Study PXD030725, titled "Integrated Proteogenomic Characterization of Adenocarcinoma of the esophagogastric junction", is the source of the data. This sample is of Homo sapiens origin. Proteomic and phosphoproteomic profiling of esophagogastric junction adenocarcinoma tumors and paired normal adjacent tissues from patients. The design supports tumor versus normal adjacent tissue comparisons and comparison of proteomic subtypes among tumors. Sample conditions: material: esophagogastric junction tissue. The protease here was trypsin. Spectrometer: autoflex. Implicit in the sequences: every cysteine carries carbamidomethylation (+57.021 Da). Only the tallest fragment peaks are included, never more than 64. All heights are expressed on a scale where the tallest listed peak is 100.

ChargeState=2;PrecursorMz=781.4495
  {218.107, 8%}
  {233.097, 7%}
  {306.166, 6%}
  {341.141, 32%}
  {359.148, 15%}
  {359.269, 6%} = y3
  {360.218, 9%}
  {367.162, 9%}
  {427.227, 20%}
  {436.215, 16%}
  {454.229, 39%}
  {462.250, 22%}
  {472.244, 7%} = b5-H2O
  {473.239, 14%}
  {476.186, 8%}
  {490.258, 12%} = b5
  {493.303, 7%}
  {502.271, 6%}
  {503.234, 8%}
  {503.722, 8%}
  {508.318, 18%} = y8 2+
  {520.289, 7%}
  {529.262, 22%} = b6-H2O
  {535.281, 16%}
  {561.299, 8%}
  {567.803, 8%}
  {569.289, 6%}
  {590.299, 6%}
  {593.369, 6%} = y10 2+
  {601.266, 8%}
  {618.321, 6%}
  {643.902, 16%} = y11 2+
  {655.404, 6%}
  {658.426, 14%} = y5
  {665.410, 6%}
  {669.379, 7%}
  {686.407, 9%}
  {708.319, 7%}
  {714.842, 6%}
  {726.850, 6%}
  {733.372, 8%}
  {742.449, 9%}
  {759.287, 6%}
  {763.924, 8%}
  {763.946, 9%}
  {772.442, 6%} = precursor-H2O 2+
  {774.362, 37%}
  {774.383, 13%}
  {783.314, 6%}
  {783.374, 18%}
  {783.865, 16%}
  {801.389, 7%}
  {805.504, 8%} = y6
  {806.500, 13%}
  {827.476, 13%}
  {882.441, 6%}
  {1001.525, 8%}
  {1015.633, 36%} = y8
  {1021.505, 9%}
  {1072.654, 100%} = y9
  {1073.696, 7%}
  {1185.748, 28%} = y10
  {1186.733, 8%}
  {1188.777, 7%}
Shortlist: {"SSTTLGPIFWLLVK": "confident"}
Modified residues: none
Precursor mass error: -4.6 ppm
Explained intensity: 34%
Cleavages seen: 7 of 13
Protein match: Retinol dehydrogenase 13 (RDH13, Q8NBN7)
Protein's organism: Homo sapiens
Measured neutral mass: 1560.884 Da